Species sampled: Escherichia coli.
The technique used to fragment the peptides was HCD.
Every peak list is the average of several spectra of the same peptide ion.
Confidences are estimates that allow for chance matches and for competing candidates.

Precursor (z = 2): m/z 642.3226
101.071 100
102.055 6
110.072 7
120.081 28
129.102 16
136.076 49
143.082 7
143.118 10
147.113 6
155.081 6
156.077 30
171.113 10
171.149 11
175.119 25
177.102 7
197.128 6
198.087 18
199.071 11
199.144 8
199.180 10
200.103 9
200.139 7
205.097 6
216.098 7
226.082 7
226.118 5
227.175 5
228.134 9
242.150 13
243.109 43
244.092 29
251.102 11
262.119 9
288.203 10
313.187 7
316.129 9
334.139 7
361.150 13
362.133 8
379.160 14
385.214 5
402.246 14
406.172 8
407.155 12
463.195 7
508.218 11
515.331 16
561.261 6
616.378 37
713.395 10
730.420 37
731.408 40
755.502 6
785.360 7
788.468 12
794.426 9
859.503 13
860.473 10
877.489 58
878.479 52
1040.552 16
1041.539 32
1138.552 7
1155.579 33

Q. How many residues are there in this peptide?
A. 10 residues.

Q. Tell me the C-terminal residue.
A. Arginine, written R.

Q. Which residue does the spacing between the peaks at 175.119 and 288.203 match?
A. The two peaks differ by 113.084; this matches leucine or isoleucine (L/I), residue mass 113.084.

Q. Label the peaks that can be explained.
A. {"102.06": "a1", "120.08": "imm F", "136.08": "imm Y", "175.12": "y1", "216.10": "a2", "226.08": "b2-H2O", "244.09": "b2", "288.20": "y2", "379.16": "a3", "402.25": "y3", "407.16": "b3", "515.33": "y4", "616.38": "y5", "713.40": "y6-NH3", "730.42": "y6", "877.49": "y7", "878.48": "y7 M+1", "1040.55": "y8"}

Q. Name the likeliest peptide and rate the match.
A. [Carboxymethyl]-ANYFNTLNLR
Probability correct: 99%
Alternatives: none in contention

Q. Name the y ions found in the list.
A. y1, y2, y3, y4, y5, y6, y7 and y8.

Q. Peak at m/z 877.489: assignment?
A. The peak at m/z 877.489 comes from y7, that is, the last 7 residues (FNTLNLR), charge 1+.

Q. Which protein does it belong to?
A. Ketol-acid reductoisomerase (NADP(+)) (ilvC, P05793), residues 2 to 11.